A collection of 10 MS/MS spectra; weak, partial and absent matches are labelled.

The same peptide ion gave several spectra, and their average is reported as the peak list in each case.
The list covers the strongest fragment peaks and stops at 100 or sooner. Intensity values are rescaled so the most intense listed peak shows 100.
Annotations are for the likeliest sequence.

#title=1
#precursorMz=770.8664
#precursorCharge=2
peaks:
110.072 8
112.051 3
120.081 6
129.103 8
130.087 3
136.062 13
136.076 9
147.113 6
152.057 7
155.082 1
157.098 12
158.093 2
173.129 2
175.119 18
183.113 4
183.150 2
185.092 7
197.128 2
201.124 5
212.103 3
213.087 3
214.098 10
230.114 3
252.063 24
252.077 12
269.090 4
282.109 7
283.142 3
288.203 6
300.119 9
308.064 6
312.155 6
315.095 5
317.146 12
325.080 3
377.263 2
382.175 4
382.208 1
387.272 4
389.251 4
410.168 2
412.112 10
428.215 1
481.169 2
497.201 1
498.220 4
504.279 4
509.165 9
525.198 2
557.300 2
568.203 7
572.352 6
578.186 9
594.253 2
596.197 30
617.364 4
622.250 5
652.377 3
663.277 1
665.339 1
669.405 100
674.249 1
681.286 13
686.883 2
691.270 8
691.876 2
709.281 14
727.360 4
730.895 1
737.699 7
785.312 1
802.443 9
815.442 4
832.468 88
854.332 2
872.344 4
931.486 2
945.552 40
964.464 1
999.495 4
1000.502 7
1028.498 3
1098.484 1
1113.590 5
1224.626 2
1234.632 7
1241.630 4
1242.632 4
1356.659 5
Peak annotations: 175.119 (y1), 288.203 (y2), 389.251 (y3), 504.279 (y4), 617.364 (y5), 802.443 (y7), 931.486 (y8), 1098.484 (y9), 201.124 (b2), 158.093 (y1-NH3), 1000.502 (y9-H3PO4), 1113.590 (y10-H3PO4), 557.300 (y10-H3PO4(2+)), 1242.632 (y11-H3PO4), 665.339 (y12-H3PO4(2+)), 183.113 (b2-H2O), 312.155 (b3-H2O), 173.129 (a2)
Candidate: ISELS[Phospho]EGQIDTLR, probability 0.90
Protein's organism: Escherichia coli

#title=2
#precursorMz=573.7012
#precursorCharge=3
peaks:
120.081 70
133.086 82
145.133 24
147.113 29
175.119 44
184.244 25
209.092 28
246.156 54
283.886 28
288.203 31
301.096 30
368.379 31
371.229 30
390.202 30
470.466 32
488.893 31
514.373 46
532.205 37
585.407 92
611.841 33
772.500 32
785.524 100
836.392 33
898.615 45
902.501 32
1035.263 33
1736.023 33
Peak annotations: 175.119 (y1), 288.203 (y2), 514.373 (y4), 585.407 (y5), 785.524 (y7), 898.615 (y8)
Candidate: IANPIAQILSLALLLR, probability 0.90
Protein's organism: Escherichia coli

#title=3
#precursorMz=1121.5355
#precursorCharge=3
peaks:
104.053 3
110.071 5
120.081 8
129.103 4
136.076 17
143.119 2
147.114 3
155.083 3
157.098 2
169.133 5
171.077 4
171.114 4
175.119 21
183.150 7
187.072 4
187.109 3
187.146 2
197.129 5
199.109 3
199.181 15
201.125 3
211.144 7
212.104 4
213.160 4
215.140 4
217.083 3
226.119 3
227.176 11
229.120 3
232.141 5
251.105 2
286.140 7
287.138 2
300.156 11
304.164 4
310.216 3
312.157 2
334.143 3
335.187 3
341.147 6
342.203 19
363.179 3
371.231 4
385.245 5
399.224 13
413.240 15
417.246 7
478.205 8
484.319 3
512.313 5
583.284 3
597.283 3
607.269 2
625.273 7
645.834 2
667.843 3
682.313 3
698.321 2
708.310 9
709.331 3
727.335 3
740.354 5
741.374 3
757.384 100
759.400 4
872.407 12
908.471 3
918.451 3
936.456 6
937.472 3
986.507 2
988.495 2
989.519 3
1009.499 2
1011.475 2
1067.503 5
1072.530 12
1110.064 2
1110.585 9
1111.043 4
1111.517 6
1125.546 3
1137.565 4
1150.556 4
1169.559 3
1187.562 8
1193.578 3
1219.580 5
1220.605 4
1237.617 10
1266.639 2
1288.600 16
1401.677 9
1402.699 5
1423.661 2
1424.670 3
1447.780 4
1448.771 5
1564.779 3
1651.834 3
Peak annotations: 175.119 (y1), 304.164 (y2), 417.246 (y3), 757.384 (y6), 872.407 (y7), 1072.530 (y9), 1187.562 (y10), 1288.600 (y11), 1401.677 (y12), 1564.779 (y13), 227.176 (b2), 342.203 (b3), 413.240 (b4), 512.313 (b5), 989.519 (b10), 1237.617 (b12), 667.843 (b13(2+)), 1447.780 (b14), 287.138 (y2-NH3), 740.354 (y6-NH3), 1169.559 (y10-H2O), 199.181 (a2), 385.245 (a4), 484.319 (a5), 143.119 (int(AV-CO)), 169.133 (int(VP-CO)), 171.114 (int(AV)), 183.150 (int(PL-CO)), 187.072 (int(DA)), 187.146 (int(LT-CO)), 197.129 (int(VP)), 199.109 (int(TP)), 201.125 (int(SL)), 211.144 (int(PL)), 212.104 (int(PN)), 215.140 (int(LT)), 217.083 (int(TD)), 226.119 (int(PAG)), 229.120 (int(LD)), 286.140 (int(DAV)), 300.156 (int(LDA)), 341.147 (int(PNE)), 363.179 (int(PAGH)), 399.224 (int(LDAV)), 478.205 (int(PAGHD)), 625.273 (int(PAGHDF)), 104.053 (Imm-M), 110.071 (Imm-H), 120.081 (Imm-F), 136.076 (Imm-Y), 1402.699 (y12 M+1), 1448.771 (b14 M+1)
Candidate: ILDAVPAGHDFTPLM[Oxidation]TCYLTDSLDPNELER, probability 0.99
Protein's organism: Escherichia coli

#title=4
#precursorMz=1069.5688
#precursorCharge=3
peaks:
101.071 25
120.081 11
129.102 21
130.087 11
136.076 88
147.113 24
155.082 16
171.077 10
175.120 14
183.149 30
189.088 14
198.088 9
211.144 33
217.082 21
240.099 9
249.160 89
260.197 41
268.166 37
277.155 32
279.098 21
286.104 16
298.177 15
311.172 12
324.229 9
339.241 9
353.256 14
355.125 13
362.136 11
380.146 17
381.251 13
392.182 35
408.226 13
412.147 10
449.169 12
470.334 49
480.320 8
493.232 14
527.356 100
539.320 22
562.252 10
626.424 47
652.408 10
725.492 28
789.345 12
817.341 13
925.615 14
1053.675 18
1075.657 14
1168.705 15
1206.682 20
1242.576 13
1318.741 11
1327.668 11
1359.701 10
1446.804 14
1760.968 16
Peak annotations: 147.113 (y1), 260.197 (y2), 470.334 (y4), 527.356 (y5), 626.424 (y6), 725.492 (y7), 925.615 (y9), 1053.675 (y11), 1318.741 (y13), 1206.682 (y23(2+)), 277.155 (b2), 392.182 (b3), 493.232 (b4), 129.102 (y1-H2O), 130.087 (y1-NH3), 562.252 (b5-H2O), 249.160 (a2), 155.082 (int(GP)), 171.077 (int(TS-H2O)), 183.149 (int(PL-CO)), 189.088 (int(TS)), 211.144 (int(PL)), 217.082 (int(DT)), 268.166 (int(GPL)), 279.098 (int(YD)), 298.177 (int(PLS)), 324.229 (int(PLL)), 362.136 (int(YDT-H2O)), 380.146 (int(YDT)), 381.251 (int(GPLL)), 539.320 (int(PLSQI)), 652.408 (int(PLSQIL)), 101.071 (Imm-Q), 136.076 (Imm-Y)
Candidate: IYDTSSQPLSQILSQVQQDGASIVVGPLLK and a sodium ion in place of a proton (+21.982 Da), position not fixed by the fragments, probability 0.99
Protein's organism: Escherichia coli

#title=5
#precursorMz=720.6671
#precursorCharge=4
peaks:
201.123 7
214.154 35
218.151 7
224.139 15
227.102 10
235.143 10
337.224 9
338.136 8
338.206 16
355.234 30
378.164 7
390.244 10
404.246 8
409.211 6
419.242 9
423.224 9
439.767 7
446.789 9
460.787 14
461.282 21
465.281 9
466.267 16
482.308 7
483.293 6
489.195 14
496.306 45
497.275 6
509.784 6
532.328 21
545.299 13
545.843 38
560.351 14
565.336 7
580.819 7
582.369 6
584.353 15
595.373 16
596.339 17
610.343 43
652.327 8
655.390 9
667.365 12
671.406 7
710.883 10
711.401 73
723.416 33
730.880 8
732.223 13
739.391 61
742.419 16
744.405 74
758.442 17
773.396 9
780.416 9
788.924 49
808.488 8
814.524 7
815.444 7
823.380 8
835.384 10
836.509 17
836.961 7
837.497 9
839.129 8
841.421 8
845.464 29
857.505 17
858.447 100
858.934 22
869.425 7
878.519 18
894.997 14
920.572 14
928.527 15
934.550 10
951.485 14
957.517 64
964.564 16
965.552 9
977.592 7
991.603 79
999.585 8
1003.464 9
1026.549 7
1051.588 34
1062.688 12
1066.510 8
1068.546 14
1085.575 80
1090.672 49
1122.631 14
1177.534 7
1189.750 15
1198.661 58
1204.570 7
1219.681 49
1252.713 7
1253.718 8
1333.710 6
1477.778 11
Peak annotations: 390.244 (y3), 461.282 (y4), 560.351 (y5), 723.416 (y6), 836.509 (y7), 964.564 (y8), 1051.588 (y9), 1122.631 (y10), 1219.681 (y11), 610.343 (y11(2+)), 582.369 (b6), 404.246 (b9(2+)), 920.572 (b10), 460.787 (b10(2+)), 991.603 (b11), 496.306 (b11(2+)), 1090.672 (b12), 545.843 (b12(2+)), 1189.750 (b13), 595.373 (b13(2+)), 730.880 (y14-H2O(2+)), 780.416 (y15-H2O(2+)), 836.961 (y16-H2O(2+)), 1062.688 (a12), 497.275 (int(PASQI)), 965.552 (y8 M+1)
Candidate: IAAGLRAPGLAVVLVGSN[Deamidated]PASQIYVASKR, probability 0.99
Protein's organism: Escherichia coli

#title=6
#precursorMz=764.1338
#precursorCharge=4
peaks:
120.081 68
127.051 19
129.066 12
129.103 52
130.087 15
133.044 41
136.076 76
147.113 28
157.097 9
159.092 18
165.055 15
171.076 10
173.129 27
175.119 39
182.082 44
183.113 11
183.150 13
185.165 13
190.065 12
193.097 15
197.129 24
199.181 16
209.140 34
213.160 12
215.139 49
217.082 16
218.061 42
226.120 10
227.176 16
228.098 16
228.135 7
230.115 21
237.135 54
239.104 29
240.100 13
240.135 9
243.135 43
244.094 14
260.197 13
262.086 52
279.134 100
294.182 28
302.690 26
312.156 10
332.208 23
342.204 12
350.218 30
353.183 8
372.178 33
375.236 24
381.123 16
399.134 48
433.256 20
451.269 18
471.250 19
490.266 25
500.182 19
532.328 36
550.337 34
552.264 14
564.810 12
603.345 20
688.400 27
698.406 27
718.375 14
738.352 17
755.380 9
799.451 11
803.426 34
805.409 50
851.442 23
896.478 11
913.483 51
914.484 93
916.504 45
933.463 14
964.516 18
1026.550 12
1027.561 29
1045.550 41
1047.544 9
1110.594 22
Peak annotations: 175.119 (y1), 375.236 (y3), 490.266 (y4), 603.345 (y5), 718.375 (y6), 805.409 (y7), 933.463 (y8), 738.352 (b7), 851.442 (b8), 964.516 (b9), 183.113 (b2-H2O), 1047.544 (b10-H2O), 173.129 (a2)
Candidate: ISNAHSQLLTQLQQQLSDN[Deamidated]QSDIDSLR, probability 0.90
Protein's organism: Escherichia coli

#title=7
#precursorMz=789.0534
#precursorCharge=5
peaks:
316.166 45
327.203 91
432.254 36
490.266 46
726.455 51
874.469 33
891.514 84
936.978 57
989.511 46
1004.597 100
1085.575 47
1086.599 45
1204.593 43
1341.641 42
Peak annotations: 989.511 (y9), 1204.593 (y12), 1341.641 (y13), 936.978 (y18(2+)), 1085.575 (y21(2+)), 891.514 (b9), 1004.597 (b10), 874.469 (b9-NH3), 316.166 (int(PAF)), 327.203 (int(ALAA))
Candidate: IAKVGFFAGILLPAFILIALAAIYLHSGAPVAIEMDSK, probability 0.60

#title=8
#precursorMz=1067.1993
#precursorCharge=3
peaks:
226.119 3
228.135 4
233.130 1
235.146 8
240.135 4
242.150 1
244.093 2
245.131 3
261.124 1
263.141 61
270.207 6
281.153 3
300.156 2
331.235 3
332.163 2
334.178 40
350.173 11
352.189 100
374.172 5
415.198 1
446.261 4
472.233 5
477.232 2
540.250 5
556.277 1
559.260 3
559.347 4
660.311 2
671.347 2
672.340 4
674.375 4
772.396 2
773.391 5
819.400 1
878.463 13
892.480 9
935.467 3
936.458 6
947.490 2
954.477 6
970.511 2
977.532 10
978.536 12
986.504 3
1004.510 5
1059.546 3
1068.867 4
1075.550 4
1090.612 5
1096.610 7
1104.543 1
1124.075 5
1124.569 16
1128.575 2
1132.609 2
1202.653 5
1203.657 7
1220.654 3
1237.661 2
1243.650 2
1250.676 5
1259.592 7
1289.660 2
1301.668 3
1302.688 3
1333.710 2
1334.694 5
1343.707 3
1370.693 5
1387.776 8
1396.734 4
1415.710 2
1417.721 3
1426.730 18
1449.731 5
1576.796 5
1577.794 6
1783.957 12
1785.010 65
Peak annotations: 331.235 (y3), 446.261 (y4), 559.347 (y5), 674.375 (y6), 878.463 (y8), 977.532 (y9), 1090.612 (y10), 1334.694 (y12), 1576.796 (y15), 1075.550 (y20(2+)), 1124.075 (y21(2+)), 228.135 (b2), 1202.653 (y11-NH3), 415.198 (b4-NH3), 671.347 (b7-H2O), 672.340 (b7-NH3), 772.396 (b8-H2O), 773.391 (b8-NH3), 935.467 (b9-H2O), 936.458 (b9-NH3), 978.536 (y9 M+1), 1203.657 (y11-NH3 M+1), 1577.794 (y15 M+1)
Candidate: INFGVSATYPPFESIGANN[Deamidated]EIVGFDIDLAK, probability 0.60; alternatively INFGVSATYPPFESIGAN[Deamidated]NEIVGFDIDLAK, probability 0.30
The doubt is over which residue is modified.
Protein's organism: Escherichia coli

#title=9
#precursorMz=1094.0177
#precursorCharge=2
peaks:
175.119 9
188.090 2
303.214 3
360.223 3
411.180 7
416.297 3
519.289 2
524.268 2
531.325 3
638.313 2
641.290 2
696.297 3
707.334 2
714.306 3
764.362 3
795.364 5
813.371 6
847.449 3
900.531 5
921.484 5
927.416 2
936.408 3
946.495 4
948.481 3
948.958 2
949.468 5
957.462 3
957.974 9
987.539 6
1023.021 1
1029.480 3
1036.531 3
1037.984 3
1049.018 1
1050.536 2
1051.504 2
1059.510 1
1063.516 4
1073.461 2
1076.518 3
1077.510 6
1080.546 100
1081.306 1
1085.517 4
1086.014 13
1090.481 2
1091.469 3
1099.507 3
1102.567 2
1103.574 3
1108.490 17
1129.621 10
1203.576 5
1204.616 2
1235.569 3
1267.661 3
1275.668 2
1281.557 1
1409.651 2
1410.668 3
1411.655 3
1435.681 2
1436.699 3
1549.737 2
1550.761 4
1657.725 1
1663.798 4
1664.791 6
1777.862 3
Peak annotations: 175.119 (y1), 416.297 (y3), 531.325 (y4), 946.495 (y8), 1102.567 (y10), 1549.737 (y14), 1663.798 (y15), 957.462 (y17(2+)), 411.180 (b3), 524.268 (b4), 638.313 (b5), 948.958 (y17-NH3(2+)), 1085.517 (precursor-NH3(2+)), 1103.574 (y10 M+1), 1664.791 (y15 M+1)
Candidate: IC[Carbamidomethyl]HLNN[Deamidated]C[Carbamidomethyl]ATGVATQDDKLR, probability 0.65; alternatively IC[Carbamidomethyl]HLNNC[Carbamidomethyl]ATGVATQ[Deamidated]DDKLR, probability 0.30
The doubt is over which residue is modified.
Protein's organism: Escherichia coli

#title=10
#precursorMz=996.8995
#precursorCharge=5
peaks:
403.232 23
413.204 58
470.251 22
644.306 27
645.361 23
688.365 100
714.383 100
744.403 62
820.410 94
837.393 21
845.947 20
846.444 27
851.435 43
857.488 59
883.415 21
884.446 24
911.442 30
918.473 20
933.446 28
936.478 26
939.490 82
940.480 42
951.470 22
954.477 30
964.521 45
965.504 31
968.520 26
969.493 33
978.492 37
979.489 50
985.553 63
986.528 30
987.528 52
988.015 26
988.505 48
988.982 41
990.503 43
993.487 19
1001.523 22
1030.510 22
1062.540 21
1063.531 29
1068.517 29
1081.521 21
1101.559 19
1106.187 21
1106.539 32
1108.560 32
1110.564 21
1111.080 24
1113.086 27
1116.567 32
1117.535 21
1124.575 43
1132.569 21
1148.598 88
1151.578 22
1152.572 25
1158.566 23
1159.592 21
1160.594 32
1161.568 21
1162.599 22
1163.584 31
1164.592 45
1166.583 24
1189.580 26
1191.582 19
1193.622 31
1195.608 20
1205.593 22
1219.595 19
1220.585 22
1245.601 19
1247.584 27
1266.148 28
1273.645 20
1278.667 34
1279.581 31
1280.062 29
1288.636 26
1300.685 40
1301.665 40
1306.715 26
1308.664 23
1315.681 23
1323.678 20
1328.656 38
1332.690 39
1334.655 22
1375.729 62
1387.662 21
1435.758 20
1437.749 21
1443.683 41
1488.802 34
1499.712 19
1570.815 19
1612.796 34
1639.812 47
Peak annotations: 403.232 (y3), 744.403 (y6), 857.488 (y7), 985.553 (y8), 1148.598 (y9), 1108.560 (y18(2+)), 1266.148 (y21(2+)), 1323.678 (y22(2+)), 954.477 (y24(3+)), 851.435 (b8), 964.521 (b9), 1193.622 (b11), 1306.715 (b12), 845.947 (b15(2+)), 1124.575 (b20(2+)), 968.520 (y8-NH3), 936.478 (y15-H2O(2+)), 645.361 (b12-NH3(2+)), 1159.592 (b21-NH3(2+)), 1273.645 (b23-NH3(2+)), 993.487 (precursor-NH3(5+)), 846.444 (b15(2+) M+1)
Candidate: ISNAHSQLLTQLQQQLSDNQSDIDSLRGQIQEN[Deamidated]QYQLNQVVER, probability 0.80; alternatively ISNAHSQLLTQLQQQLSDN[Deamidated]QSDIDSLRGQIQENQYQLNQVVER, probability 0.05
The doubt is over which residue is modified.
Protein's organism: Escherichia coli

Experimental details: The sample material stems from Escherichia coli. Fragmentation used: HCD.